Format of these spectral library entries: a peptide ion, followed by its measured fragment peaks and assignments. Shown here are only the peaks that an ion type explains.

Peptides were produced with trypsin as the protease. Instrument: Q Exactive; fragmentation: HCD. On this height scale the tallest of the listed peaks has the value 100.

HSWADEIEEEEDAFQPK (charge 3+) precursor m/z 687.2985
120.081	61	imm F
129.102	100	y1-H2O
130.087	11	y1-NH3
147.113	17	y1
159.092	6	imm W
225.098	11	b2
226.155	12	y2-H2O
244.165	41	y2
354.213	10	y3-H2O
355.197	13	y3-NH3
519.295	7	y4
590.333	9	y5
597.237	11	b5
705.359	11	y6
708.266	8	b6-H2O
726.281	25	b6
834.394	6	y7
839.363	12	b7
968.405	6	b8
Probability: 0.99